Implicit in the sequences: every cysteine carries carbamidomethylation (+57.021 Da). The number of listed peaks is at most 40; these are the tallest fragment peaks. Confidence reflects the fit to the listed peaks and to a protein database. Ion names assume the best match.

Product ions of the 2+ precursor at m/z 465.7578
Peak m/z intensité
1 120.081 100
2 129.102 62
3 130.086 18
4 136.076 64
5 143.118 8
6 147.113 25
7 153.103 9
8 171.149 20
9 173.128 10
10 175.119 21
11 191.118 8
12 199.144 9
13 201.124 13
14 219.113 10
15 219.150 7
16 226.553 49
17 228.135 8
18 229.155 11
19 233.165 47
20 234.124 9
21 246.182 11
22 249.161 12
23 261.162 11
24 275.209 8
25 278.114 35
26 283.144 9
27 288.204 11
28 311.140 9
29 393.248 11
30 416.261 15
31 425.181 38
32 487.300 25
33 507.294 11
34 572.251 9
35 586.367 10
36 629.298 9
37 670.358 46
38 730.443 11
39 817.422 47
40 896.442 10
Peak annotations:
- 147.113: y1
- 246.182: y2
- 393.248: y3
- 507.294: y4
- 670.358: y5
- 817.422: y6
- 261.162: b2
- 129.102: y1-H2O
- 130.086: y1-NH3
- 229.155: y2-NH3
- 233.165: a2
- 278.114: YN internal
- 283.144: FY-CO internal
- 311.140: FY internal
- 425.181: FYN internal
- 572.251: FYNF internal
- 120.081: immonium F
- 136.076: immonium Y
Peptide candidates: {"IFYNFVK": "99%"}
Calculated monoisotopic mass: 929.5011 Da
Error: -0.0 ppm
Matched intensity: 66%
Bond coverage: 6 of 6
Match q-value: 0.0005
Observed mass: 929.501 Da
Order not shown by the fragments: none

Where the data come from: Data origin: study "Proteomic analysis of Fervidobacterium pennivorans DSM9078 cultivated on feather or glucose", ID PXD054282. Taxonomy: Fervidobacterium pennivorans DSM 9078. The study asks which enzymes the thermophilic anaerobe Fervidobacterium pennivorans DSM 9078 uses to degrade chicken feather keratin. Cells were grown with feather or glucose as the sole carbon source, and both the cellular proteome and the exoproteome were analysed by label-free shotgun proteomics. Sample details: strain: DSM 9078; genome: CP003260. The peptides result from digestion with trypsin. The spectra were recorded on Orbitrap Exploris 480.